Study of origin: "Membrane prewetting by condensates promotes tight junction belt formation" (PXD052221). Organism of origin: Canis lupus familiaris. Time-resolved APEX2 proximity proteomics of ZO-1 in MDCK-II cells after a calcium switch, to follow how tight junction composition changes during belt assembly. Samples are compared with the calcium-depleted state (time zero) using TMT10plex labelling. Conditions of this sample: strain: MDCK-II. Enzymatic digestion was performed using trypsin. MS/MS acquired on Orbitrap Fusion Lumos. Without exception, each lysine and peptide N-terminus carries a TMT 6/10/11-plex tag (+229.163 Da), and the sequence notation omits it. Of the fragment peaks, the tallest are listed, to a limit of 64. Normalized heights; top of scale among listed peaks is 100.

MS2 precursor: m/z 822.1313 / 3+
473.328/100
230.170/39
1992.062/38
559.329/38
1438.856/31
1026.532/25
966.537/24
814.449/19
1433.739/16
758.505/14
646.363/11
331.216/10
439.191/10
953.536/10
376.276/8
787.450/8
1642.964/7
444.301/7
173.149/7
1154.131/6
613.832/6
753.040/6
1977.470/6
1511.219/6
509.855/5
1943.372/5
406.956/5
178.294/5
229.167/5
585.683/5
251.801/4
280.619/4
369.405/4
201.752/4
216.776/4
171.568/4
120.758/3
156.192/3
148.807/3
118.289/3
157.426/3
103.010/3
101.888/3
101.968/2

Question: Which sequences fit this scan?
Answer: TLDSPAPDSRPVVLAQDPK (0.99)

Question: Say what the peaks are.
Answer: 230.170: cleaved tag | 331.216: b1 | 376.276: y1 | 444.301: b2 | 473.328: y2 | 559.329: b3 | 646.363: b4 | 787.450: y5 | 814.449: b6 | 953.536: y16 2+ | 1026.532: b8 | 1438.856: y11 | 1992.062: b17

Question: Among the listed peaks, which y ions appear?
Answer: y1, y2, y5, y11 and y16.

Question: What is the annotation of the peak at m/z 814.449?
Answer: What appears at m/z 814.449 is b6, namely the first 6 residues (TLDSPA), charge 1+.

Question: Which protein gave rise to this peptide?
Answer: Ras-related protein Rab-19 (RAB19, A0A8C0MCH3), residues 192 to 210.